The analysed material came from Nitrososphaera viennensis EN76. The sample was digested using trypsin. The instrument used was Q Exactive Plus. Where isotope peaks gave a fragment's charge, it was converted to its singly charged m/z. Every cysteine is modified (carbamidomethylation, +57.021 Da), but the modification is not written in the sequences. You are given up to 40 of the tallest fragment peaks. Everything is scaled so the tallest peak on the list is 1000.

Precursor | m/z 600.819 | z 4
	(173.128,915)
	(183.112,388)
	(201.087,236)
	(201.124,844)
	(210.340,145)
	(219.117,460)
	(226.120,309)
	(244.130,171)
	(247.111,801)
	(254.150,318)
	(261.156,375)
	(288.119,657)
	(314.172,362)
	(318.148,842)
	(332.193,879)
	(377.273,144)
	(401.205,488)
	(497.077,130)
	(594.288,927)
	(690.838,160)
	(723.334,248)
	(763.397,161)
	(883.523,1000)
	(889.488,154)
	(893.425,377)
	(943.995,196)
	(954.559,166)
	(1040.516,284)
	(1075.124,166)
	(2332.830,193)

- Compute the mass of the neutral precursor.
  2399.247 Da [(m/z − 1.00728) × 4].

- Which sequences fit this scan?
  ISAELLQKHPDKFGLEFDANK
Chance of being right: 99%
Alternative assignments: -

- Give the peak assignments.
  883.523 -> b8; 594.288 -> y5; 173.128 -> a2; 332.193 -> y3; 201.124 -> b2; 288.119 -> int(SAE); 401.205 -> b4; 183.112 -> b2-H2O; 893.425 -> y8; 261.156 -> y2; 314.172 -> int(AEL); 254.150 -> b3-H2O; 1040.516 -> y9; 723.334 -> y6; 201.087 -> int(AE); 943.995 -> y16++; 244.130 -> y2-NH3; 690.838 -> y12++

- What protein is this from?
  30S ribosomal protein S17e (rps17e, A0A060HI72), residues 7 to 27.

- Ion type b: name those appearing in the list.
  b2, b4 and b8.

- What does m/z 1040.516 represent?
  The peak at m/z 1040.516 is the ion y9, which here means the last 9 residues (FGLEFDANK), charge 1+.

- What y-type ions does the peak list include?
  y2, y3, y5, y6, y8, y9, y12 and y16.